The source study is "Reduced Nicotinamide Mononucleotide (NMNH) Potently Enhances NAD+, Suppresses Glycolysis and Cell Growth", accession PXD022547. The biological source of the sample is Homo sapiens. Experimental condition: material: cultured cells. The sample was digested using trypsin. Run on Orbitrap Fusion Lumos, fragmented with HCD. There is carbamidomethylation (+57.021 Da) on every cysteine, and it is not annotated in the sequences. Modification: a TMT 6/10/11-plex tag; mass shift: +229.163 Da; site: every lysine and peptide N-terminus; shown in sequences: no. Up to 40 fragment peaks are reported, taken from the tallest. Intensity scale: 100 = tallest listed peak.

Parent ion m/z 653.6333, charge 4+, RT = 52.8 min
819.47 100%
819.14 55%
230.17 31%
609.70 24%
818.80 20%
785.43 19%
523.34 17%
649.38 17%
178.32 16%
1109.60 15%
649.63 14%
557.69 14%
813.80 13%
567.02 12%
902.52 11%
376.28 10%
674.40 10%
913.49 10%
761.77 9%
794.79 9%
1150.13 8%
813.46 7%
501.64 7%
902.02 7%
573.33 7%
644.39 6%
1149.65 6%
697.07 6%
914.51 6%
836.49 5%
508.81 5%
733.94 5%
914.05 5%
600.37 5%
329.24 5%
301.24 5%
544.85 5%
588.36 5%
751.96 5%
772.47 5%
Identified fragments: 376.28 y1, 523.34 y2, 785.43 y4, 913.49 y5, 1109.60 y7, 733.94 y8^2+, 761.77 y13^3+, 329.24 b1, 508.81 b5^2+, 573.33 b6^2+, 751.96 b7^2+, 501.64 b7^3+, 567.02 b9^3+, 914.05 b10^2+, 609.70 b10^3+, 697.07 b12^3+, 301.24 a1, 649.38 prec-NH3^4+, 230.17 cleaved tag, 649.63 prec-NH3^4+ isotope
Proposed peptide: VSKNEEKPVQMMFK (confidence 99%)
Elemental formula: C106[13C]16H203N23[15N]4O30S2 | Calculated monoisotopic mass: 2610.5049 Da | Precursor error: -0.3 ppm | Intensity explained: 42% | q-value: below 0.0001 | Source protein: Serpin B6 (SERPINB6, P35237) | Taxon: Homo sapiens | Stretches of unproven order: S2-E5, P8-V9